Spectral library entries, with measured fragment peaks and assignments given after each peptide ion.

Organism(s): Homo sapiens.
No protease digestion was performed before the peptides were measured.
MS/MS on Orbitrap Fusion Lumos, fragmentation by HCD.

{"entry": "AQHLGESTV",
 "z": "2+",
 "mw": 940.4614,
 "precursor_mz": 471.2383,
 "productMz": [824.385,806.378,803.424,788.368,747.422,729.340,723.342,705.334,695.345,688.400,636.308,634.374,608.313,607.283,593.842,589.812,575.304,564.309,561.843,553.313,542.296,535.297,507.268,469.236,463.266,457.252,453.222,450.246,443.271,443.235,437.216,435.687,429.260,422.247,421.251,421.215,415.235,404.193,396.188,395.188,385.196,369.224,337.162,304.661,301.151,288.156,283.140,270.145,269.125,266.124,253.093,251.150,235.108,231.098,226.119,223.155,219.134,215.139,207.113,201.124,200.139,200.103,199.108,195.113,189.087,187.107,187.071,186.124,185.165,183.076,178.218,175.119,173.128,173.092,171.112,171.076,169.097,166.053,159.112,159.076,157.134,155.081,152.057,147.113,143.118,143.081,141.066,136.076,136.061,130.086,129.102,129.097,129.066,127.086,120.081,118.086,115.086,112.087,112.050,110.071],
 "RelativeIntensity": [10,16,22,16,6,7,15,22,7,17,29,5,5,4,5,6,5,4,5,5,4,5,8,5,10,5,5,18,8,9,12,13,5,5,4,7,4,4,8,4,5,5,23,4,19,4,5,10,4,5,13,10,4,4,13,4,18,18,4,12,7,5,6,5,9,8,10,6,10,10,5,6,7,7,7,12,4,6,4,7,5,7,6,7,8,8,6,27,8,8,100,5,5,8,13,29,5,5,6,50],
 "ann": ["b8","b8-H2O","","","","","b7","b7-H2O","a7","","b6","","a6","","","","","","","","","","b5","","","","","b4","","","internal-HLGE","","","","","","","","","","","","b3","","","y3-H2O","","","","","","","","","","","y2","","","y2-H2O","","b2","","","","","","","","b2-NH3","","","","","","","","","","","","","","","","","","","","","","","","","","y1","","","","Imm-H"]}
Chance of being right: 0.99

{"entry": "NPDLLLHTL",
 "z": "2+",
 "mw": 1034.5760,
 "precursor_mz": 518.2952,
 "productMz": [921.518,869.591,834.478,828.431,824.487,806.478,791.416,763.444,756.505,755.502,728.514,709.462,693.394,691.448,689.401,677.378,643.423,642.418,632.331,624.411,615.428,614.427,596.376,592.348,578.368,578.306,553.298,552.340,536.322,529.336,515.327,509.783,509.289,501.268,500.779,492.264,491.772,483.293,477.235,465.282,461.274,452.269,449.240,444.728,440.214,439.258,435.721,426.719,423.187,417.741,415.036,404.733,395.726,395.192,393.222,385.197,370.208,364.234,359.029,352.198,345.202,344.976,336.258,336.155,327.129,326.170,310.103,309.120,299.061,293.077,292.093,281.050,279.137,251.150,245.186,239.114,233.149,215.139,213.087,212.103,201.124,195.076,187.144,185.092,184.108,182.081,177.112,173.128,168.049,166.053,161.081,149.045,136.076,133.086,132.102,130.065,129.102,120.081,117.055,110.071],
 "RelativeIntensity": [19,23,28,9,44,32,21,8,44,22,11,38,9,22,9,8,33,25,11,8,12,8,49,10,33,20,11,9,10,11,9,13,16,77,15,71,10,86,17,61,79,46,27,12,13,12,29,8,14,8,22,9,22,10,8,17,72,13,10,53,19,12,9,72,13,18,24,8,68,17,21,14,51,44,9,20,44,18,29,38,16,34,8,15,24,8,17,11,12,100,8,10,30,32,24,10,32,23,23,37],
 "ann": ["","","","","y7","y7-H2O","","","","","","y6","","y6-H2O","internal-PDLLLH","","","","","","","","y5","","y5-H2O","","b5","internal-PDLLL","","","","parent-NH3++","parent-H2O++","","","","","y4","","y4-H2O","y8++","y8-H2O++","","","b4","internal-PDLL","","","b4-NH3","","","","","","b7-H2O++","","y3","internal-LLH","","y3-H2O","","","","","b3","internal-PDL","b3-NH3","b3-H2O","","","","","","","","","y2","y2-H2O","","b2","","b2-NH3","","","a2","","","","","","","","","","y1","","","","","Imm-H"]}
Chance of being right: 0.99